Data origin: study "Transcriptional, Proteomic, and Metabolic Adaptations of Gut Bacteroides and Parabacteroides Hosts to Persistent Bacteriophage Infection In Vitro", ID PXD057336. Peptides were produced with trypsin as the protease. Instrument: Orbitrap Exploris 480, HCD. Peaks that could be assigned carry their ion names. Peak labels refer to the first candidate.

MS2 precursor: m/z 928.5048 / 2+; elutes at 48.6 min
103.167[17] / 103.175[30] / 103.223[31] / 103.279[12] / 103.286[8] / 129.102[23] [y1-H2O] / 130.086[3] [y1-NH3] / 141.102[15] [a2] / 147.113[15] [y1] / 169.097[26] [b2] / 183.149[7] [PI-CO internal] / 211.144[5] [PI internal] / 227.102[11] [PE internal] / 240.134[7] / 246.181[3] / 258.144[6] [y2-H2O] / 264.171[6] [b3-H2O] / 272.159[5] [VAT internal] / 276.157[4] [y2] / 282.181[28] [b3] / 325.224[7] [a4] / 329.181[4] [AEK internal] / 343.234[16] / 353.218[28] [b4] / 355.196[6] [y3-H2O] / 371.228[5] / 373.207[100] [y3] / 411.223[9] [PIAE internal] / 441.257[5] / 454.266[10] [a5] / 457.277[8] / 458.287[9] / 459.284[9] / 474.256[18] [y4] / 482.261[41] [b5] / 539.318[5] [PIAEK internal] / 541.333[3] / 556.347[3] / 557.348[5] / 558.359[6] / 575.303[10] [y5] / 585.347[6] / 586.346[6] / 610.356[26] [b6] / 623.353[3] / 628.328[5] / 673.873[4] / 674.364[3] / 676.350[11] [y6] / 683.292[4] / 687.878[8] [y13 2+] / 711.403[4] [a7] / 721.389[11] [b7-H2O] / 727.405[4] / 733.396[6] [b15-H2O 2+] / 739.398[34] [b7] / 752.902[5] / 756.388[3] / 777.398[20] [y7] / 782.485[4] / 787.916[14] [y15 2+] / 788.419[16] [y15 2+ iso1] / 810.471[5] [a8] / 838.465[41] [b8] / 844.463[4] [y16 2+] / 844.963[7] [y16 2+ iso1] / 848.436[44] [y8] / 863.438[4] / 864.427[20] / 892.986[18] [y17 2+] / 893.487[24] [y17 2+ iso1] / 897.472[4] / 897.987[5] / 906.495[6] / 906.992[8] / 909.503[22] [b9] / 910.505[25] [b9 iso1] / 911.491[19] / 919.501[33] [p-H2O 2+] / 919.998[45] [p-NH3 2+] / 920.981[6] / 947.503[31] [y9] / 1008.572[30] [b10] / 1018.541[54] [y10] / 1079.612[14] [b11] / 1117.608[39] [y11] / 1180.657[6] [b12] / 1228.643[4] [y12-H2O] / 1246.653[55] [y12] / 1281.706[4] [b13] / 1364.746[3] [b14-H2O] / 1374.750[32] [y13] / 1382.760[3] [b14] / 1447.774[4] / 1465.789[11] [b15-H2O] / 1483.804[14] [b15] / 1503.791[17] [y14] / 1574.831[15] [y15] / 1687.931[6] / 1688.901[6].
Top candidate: APIAEKEVAVATTTTPEK
Conf.: 99%
Mods: none | Chemical formula: C81H138N20O29 | Mass error: +0.6 ppm | Intensity explained: 79% | Bonds covered: 17 of 17 | Species: Bacteroides intestinalis | Residues whose order the peaks leave open: none